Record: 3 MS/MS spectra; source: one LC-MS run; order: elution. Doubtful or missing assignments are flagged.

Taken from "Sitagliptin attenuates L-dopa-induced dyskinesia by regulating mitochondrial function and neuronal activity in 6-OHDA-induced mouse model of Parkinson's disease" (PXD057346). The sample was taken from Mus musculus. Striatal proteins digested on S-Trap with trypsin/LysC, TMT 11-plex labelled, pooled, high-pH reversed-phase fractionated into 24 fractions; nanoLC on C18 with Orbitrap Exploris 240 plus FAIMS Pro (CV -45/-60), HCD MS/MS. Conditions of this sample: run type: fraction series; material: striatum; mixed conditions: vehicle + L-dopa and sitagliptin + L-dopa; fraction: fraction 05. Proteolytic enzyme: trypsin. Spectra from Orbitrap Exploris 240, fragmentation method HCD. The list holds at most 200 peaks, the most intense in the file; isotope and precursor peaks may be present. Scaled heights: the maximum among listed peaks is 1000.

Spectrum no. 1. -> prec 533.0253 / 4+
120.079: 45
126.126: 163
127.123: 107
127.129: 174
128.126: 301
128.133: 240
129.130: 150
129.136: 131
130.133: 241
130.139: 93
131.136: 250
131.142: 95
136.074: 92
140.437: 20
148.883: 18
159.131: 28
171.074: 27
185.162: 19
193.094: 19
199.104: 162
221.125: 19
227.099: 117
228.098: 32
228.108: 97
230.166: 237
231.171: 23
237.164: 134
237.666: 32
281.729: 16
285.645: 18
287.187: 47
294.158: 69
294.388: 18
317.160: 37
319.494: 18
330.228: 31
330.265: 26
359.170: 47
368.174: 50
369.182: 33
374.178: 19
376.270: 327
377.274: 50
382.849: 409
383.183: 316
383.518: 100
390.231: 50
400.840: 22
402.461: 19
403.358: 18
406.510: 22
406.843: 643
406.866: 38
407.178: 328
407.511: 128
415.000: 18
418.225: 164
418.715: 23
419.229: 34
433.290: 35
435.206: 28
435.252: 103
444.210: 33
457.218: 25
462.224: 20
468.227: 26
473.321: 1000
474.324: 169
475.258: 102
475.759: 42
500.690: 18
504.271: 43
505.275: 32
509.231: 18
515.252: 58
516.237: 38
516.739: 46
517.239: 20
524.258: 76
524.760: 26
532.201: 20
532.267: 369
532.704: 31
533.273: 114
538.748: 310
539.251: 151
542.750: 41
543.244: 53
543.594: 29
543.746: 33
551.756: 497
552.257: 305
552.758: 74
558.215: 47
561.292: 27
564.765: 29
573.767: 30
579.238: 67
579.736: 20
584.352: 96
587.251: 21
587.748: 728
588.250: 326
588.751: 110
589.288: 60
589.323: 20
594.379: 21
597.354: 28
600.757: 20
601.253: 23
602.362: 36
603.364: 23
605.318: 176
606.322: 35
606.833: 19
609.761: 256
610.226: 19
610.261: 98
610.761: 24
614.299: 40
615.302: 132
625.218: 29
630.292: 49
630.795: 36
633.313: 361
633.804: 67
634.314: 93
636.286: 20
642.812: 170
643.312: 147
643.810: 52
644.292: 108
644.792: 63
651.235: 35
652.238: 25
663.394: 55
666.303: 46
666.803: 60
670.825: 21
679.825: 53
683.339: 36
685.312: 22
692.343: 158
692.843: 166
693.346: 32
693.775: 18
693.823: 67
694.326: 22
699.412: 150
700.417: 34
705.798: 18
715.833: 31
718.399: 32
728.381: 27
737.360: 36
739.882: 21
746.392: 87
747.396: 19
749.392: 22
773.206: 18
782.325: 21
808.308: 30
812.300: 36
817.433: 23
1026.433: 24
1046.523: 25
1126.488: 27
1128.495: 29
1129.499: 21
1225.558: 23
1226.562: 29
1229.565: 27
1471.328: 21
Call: no confident match
Measured neutral mass: 2128.072 Da

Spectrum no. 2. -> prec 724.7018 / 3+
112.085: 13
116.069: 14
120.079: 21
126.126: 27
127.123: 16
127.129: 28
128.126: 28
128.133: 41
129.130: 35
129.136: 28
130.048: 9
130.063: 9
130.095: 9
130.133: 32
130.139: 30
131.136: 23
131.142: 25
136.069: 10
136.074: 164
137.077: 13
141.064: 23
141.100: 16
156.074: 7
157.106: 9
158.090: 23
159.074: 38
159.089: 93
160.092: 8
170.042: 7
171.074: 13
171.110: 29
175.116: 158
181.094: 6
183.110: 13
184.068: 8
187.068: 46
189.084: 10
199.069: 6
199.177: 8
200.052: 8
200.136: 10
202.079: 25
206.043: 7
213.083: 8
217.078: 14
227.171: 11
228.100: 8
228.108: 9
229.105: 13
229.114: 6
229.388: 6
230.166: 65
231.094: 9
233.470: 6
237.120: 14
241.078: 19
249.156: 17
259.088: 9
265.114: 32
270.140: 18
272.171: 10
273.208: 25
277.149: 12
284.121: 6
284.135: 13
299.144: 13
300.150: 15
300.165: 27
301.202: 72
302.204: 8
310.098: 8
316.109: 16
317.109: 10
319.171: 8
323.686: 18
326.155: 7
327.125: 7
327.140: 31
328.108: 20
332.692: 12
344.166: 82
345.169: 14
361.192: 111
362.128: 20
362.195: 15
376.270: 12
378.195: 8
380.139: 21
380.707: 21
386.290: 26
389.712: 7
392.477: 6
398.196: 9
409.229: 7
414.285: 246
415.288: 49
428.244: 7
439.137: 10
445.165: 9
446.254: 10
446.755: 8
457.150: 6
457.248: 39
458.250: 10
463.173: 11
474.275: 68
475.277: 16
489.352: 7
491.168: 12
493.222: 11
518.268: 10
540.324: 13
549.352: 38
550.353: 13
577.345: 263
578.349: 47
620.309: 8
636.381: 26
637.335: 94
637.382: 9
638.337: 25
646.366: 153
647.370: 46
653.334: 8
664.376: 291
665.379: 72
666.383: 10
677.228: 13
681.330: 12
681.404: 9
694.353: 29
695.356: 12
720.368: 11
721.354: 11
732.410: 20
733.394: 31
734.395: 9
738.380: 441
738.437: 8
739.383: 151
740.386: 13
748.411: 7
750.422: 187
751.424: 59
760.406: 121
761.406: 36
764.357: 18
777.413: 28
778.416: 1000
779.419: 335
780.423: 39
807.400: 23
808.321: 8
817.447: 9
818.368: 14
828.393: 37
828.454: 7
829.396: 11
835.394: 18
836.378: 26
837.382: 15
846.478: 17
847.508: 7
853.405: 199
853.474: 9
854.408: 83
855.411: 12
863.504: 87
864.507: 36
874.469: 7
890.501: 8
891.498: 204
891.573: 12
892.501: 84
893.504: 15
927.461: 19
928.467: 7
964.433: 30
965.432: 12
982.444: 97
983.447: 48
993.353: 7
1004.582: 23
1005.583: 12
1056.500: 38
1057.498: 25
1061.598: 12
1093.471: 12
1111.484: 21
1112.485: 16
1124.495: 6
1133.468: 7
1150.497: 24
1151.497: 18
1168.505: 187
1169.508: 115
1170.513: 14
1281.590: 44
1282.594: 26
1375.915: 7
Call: [+229.1629]-ALYSNILGEEN[+0.9840]TYLWR, 0.99
Elemental formula: C97[13C]4H151N22[15N]O30; Mass error: -12.2 ppm; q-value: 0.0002; Measured neutral mass: 2171.084 Da
What each peak is: y1+ at 175.116 | y2+ at 361.192 | y3+ at 474.275 | y4+ at 637.335 | y4++ at 319.171 | y5+ at 738.380 | y6+ at 853.405 | y7+ at 982.444 | y8+ at 1111.484 | y9+ at 1168.505 | y10+ at 1281.590 | b1+ at 301.202 | b2+ at 414.285 | b3+ at 577.345 | b4+ at 664.376 | b5+ at 778.416 | b6+ at 891.498 | b7+ at 1004.582 | b8+ at 1061.598 | y1-H2O+ at 157.106 | y1-NH3+ at 158.090 | y2-NH3+ at 344.166 | y3-NH3+ at 457.248 | y4-NH3+ at 620.309 | y5-H2O+ at 720.368 | y5-NH3+ at 721.354 | y6-H2O+ at 835.394 | y6-NH3+ at 836.378 | y7-H2O+ at 964.433 | y8-H2O+ at 1093.471 | y9-H2O+ at 1150.497 | b4-H2O+ at 646.366 | b5-H2O+ at 760.406 | b6-NH3+ at 874.469 | a1+ at 273.208 | a2+ at 386.290 | a3+ at 549.352 | a4+ at 636.381 | a5+ at 750.422 | a6+ at 863.504 | int. GE-CO at 159.074 | int. LG at 171.110 | int. SN-H2O at 184.068 | int. GE at 187.068 | int. N[+0.9840]T-CO at 189.084 | int. N[+0.9840]T-H2O at 199.069 | int. IL-CO at 199.177 | int. SN at 202.079 | int. N[+0.9840]T at 217.078 | int. IL at 227.171 | int. EE-CO at 231.094 | int. TY-CO at 237.120 | int. EE-H2O at 241.078 | int. LY-CO at 249.156 | int. EE at 259.088 | int. TY at 265.114 | int. LW-CO at 272.171 | int. LY at 277.149 | int. LGE at 300.150 | int. LW at 300.165 | int. GEE at 316.109 | int. N[+0.9840]TY-H2O at 362.128 | int. TYL at 378.195 | int. N[+0.9840]TY at 380.139 | int. SNIL at 428.244 | int. N[+0.9840]TYL at 493.222 | Imm-R-NH3 at 112.085 | Imm-Y at 136.074 | Imm-W at 159.089 | intact tag at 230.166 | reporter ion at 126.126 | reporter ion at 127.123 | reporter ion at 127.129 | reporter ion at 128.126 | reporter ion at 128.133 | reporter ion at 129.130 | reporter ion at 129.136 | reporter ion at 130.133 | reporter ion at 130.139 | reporter ion at 131.136 | reporter ion at 131.142 | Imm-Y isotope at 137.077 | Imm-W isotope at 160.092 | b1+ isotope at 302.204 | y2-NH3+ isotope at 345.169 | y2+ isotope at 362.195 | b2+ isotope at 415.288 | y3-NH3+ isotope at 458.250 | y3+ isotope at 475.277 | a3+ isotope at 550.353 | b3+ isotope at 578.349 | a4+ isotope at 637.382 | y4+ isotope at 638.337 | b4-H2O+ isotope at 647.370 | b4+ isotope at 665.379 | b4+ 2nd isotope at 666.383 | y5+ isotope at 739.383 | y5+ 2nd isotope at 740.386 | a5+ isotope at 751.424 | b5-H2O+ isotope at 761.406 | b5+ isotope at 779.419 | b5+ 2nd isotope at 780.423 | y6-NH3+ isotope at 837.382 | y6+ isotope at 854.408 | y6+ 2nd isotope at 855.411 | a6+ isotope at 864.507 | b6+ isotope at 892.501 | b6+ 2nd isotope at 893.504 | y7-H2O+ isotope at 965.432 | y7+ isotope at 983.447 | b7+ isotope at 1005.583 | y8+ isotope at 1112.485 | y9-H2O+ isotope at 1151.497 | y9+ isotope at 1169.508 | y9+ 2nd isotope at 1170.513 | y10+ isotope at 1282.594

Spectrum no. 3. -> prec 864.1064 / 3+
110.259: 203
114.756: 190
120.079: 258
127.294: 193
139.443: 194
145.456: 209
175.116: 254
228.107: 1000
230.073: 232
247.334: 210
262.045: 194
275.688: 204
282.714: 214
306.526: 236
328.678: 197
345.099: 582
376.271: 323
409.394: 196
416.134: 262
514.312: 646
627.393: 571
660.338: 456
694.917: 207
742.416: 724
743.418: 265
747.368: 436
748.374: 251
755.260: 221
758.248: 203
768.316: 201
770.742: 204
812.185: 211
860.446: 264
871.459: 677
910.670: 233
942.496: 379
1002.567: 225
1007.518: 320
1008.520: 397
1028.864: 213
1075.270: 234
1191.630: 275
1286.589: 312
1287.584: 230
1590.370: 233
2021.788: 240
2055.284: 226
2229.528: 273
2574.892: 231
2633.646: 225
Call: [+229.1629]-NAVLDEANN[+0.9840]DILAFLSGMPVTR, 0.60 or [+229.1629]-NAVLDEAN[+0.9840]NDILAFLSGMPVTR, 0.25
Measured neutral mass: 2589.297 Da
What each peak is, assuming the first: y1+ at 175.116 | y6+ at 660.338 | y7+ at 747.368 | y8+ at 860.446 | y9+ at 1007.518 | y11+ at 1191.630 | b3+ at 514.312 | b4+ at 627.393 | b5+ at 742.416 | b6+ at 871.459 | b7+ at 942.496 | b10+ at 1286.589 | int. NN[+0.9840]D at 345.099 | int. ANN[+0.9840]D at 416.134 | Imm-F at 120.079 | b5+ isotope at 743.418 | y7+ isotope at 748.374 | y9+ isotope at 1008.520 | b10+ isotope at 1287.584